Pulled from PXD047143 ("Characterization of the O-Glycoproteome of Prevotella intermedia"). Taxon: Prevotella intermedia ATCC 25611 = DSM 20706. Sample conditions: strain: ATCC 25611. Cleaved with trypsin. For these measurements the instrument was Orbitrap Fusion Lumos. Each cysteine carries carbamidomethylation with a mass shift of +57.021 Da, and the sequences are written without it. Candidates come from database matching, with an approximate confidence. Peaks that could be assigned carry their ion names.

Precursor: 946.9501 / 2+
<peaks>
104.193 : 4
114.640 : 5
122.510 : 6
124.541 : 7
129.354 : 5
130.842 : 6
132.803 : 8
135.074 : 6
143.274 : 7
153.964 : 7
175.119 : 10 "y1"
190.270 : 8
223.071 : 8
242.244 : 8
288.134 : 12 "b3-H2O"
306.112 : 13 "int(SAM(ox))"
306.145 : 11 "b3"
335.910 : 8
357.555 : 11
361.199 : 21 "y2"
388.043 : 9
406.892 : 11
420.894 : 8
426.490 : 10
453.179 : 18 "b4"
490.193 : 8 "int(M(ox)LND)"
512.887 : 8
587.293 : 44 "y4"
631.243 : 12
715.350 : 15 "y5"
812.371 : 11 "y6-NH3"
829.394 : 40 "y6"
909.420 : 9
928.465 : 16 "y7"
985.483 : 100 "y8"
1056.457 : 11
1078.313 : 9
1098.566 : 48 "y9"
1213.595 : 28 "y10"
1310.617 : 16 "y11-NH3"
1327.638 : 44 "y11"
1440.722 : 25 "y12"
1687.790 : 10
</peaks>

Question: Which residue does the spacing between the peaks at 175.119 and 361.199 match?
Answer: Difference 186.080, in line with tryptophan (W) (residue mass 186.079).

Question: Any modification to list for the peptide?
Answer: Yes. Reportable: oxidation on M4.

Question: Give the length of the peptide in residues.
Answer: Number of residues: 16.

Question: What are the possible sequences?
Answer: FSAM(ox)LNDIGVNQPEWR [99%]

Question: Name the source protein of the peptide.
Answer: Carbamoyl-phosphate synthase (Glutamine-hydrolyzing) large subunit (CLI71_06355, A0A246ET82), residues 679 to 694; number of other genes with the same peptide: 12.

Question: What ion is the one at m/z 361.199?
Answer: The peak at m/z 361.199 is assigned to y2, which represents the last 2 residues (WR), charge 1+.

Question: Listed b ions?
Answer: b3 and b4.

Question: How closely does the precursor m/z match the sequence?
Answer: The expected m/z is 946.9516, making the error -1.6 ppm.